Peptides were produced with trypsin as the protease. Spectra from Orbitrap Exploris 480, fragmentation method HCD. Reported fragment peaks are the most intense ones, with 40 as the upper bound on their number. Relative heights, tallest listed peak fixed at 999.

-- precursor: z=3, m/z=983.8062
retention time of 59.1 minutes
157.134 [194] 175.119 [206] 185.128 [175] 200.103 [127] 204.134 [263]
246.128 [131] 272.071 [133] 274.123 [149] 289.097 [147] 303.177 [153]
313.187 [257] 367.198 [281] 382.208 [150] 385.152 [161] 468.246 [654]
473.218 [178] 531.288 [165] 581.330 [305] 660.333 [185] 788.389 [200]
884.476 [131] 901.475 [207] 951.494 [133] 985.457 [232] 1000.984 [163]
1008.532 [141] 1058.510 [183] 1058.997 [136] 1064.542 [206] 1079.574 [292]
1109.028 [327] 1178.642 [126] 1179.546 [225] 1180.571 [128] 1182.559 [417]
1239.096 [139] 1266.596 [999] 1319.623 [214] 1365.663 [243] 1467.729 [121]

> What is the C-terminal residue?
Lysine, i.e. K.

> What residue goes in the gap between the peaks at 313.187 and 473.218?
Gap: 160.031 | Match: cysteine (C) with carbamidomethylation | Residue mass: 160.031

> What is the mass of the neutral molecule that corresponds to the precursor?
2948.397 Da, i.e. (m/z − 1.00728) × 3.

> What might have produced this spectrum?
1) IAQC(+57.02)LFTDNQGEEHQVAGEQIITYGK | 0.99

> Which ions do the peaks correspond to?
157.134 is a2 | 185.128 is b2 | 200.103 is int AQ | 204.134 is y2 | 246.128 is int C(+57.02)L-28 | 274.123 is int C(+57.02)L | 289.097 is int QC(+57.02) | 313.187 is b3 | 367.198 is y3 | 468.246 is y4 | 473.218 is b4 | 531.288 is y10-18^2 | 581.330 is y5 | 1000.984 is y18^2 | 1008.532 is y9 | 1058.510 is y19^2 | 1079.574 is y10 | 1109.028 is y20^2 | 1178.642 is y11 | 1182.559 is y21^2 | 1239.096 is y22^2
Probably mixed in: VNDGNTVSDYLQEEVQR, charge 2, m/z 983.46; its peaks: 175.119 is y1 | 303.177 is y2 | 660.333 is y5 | 788.389 is y6 | 901.475 is y7 | 1064.542 is y8 | 1266.596 is y10 | 1365.663 is y11